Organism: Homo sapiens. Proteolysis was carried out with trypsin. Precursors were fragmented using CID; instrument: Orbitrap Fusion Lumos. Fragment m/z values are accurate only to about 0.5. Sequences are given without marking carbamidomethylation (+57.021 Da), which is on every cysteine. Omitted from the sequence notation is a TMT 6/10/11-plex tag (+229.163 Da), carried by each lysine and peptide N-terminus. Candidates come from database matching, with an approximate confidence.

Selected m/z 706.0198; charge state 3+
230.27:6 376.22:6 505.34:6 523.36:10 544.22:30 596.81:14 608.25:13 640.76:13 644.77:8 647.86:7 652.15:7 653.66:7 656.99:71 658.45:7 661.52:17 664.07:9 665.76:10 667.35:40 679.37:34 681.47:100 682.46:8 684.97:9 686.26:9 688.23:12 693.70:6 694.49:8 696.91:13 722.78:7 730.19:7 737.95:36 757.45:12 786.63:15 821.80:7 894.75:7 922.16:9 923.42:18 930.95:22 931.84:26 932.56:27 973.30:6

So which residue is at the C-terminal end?
Lysine, symbol K.

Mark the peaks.
y1 at 376.22 | y2 at 505.34 | b3 at 544.22 | b5 at 730.19 | b7 at 973.30 | b8^2+ at 665.76 | b9^2+ at 722.78 | y4-H3PO4 at 688.23 | y5-H3PO4^2+ at 523.36 | y7-H3PO4^2+ at 644.77 | y7-H2O^2+ at 684.97 | y9-H3PO4^2+ at 737.95 | b8-H2O^2+ at 656.99 | b10-H3PO4^2+ at 757.45 | b11-H3PO4^2+ at 821.80 | y4 or y9^2+ at 786.63

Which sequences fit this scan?
AQDGENEKNS[Phospho]EK
Conf.: 99%